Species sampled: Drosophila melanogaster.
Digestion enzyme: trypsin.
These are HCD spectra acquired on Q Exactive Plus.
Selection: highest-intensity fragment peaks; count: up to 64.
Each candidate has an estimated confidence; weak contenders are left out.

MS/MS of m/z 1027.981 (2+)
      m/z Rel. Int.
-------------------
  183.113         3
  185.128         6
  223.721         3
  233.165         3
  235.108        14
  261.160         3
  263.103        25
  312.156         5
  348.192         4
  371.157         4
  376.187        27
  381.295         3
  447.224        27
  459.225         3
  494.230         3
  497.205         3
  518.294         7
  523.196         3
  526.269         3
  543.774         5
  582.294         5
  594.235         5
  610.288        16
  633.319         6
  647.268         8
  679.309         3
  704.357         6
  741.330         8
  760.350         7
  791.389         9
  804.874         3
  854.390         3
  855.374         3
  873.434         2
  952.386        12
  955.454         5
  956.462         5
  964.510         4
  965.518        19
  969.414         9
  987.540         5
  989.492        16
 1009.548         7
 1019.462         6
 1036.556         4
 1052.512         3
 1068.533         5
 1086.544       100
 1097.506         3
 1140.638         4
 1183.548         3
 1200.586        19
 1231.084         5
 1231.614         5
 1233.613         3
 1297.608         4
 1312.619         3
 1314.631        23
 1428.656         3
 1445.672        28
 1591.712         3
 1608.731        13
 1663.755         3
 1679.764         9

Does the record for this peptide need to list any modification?
No, none to report.

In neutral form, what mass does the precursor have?
2053.947 Da, found by subtracting 1.00728 from the m/z and multiplying the difference by 2.

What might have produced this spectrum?
DFIAYMNNPPTSADRTEL
Conf.: almost certain, 99%

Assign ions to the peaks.
185.128 internal IA, 233.165 internal FI-CO, 235.108 a2, 261.160 internal FI, 263.103 b2, 348.192 a3, 376.187 b3, 447.224 b4, 518.294 y4, 523.196 internal YMNN, 543.774 y10^2, 582.294 a5, 610.288 b5, 633.319 y5, 704.357 y6, 741.330 b6, 791.389 y7, 804.874 y14^2, 855.374 b7, 952.386 b8-NH3, 969.414 b8, 989.492 y9, 1019.462 precursor-NH3^2, 1068.533 y10-H2O, 1086.544 y10, 1200.586 y11, 1297.608 y12-NH3, 1314.631 y12, 1428.656 y13-NH3, 1445.672 y13, 1591.712 y14-NH3, 1608.731 y14, 1679.764 y15

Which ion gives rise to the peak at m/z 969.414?
Identity of m/z 969.414: b8 - the first 8 residues (DFIAYMNN), charge 1+.

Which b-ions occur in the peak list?
b2, b3, b4, b5, b6, b7 and b8.

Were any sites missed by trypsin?
1, located after R15.

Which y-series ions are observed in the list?
y4, y5, y6, y7, y9, y10, y11, y12, y13, y14 and y15.